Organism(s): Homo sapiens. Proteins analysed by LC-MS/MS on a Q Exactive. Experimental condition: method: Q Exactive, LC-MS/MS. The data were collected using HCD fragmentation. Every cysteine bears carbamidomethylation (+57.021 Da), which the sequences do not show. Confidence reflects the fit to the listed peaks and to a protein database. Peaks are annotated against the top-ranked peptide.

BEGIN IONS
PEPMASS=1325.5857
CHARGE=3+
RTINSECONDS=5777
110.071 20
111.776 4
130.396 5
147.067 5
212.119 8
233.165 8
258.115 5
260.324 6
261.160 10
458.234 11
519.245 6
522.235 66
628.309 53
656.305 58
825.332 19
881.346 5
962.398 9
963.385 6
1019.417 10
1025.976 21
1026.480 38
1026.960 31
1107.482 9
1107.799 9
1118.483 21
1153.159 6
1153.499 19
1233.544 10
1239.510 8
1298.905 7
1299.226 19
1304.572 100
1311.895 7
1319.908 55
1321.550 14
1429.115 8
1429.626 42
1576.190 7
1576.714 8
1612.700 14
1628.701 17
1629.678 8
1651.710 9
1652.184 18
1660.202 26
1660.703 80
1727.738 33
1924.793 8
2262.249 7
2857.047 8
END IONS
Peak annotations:
522.235 y(4)
825.332 y(7)
962.398 y(8)
1019.417 y(9)
1118.483 y(10)
1924.793 y(17)
1660.202 y(31)²⁺
261.160 b(2)
519.245 b(4)
656.305 b(5)
1025.976 b(19)²⁺
1233.544 b(23)²⁺
1429.115 b(26)²⁺
458.234 y(4)-CH4SO
1651.710 y(31)-NH3²⁺
1107.482 b(10)-H2O
233.165 a(2)
628.309 a(5)
1319.908 parent-NH3³⁺
110.071 immonium H
1026.480 b(19)²⁺ iso1
1660.703 y(31)²⁺ iso1
Sequence: FLEEHPGGEEVLREQAGGDATENFEDVGHSTDAREM[Oxidation]
How sure: 90%
Alternatives: none found
PTMs: oxidation on M36; Theoretical neutral mass: 3973.7297 Da; Precursor error: +1.4 ppm; Explained intensity: 56%; Bond coverage: 10 of 35; Organism: Homo sapiens; Neutral mass: 3973.735 Da; Order taken from the database: F1-L2, P6-D19, A20-N23, F24-D26, S30-D32, A33-M36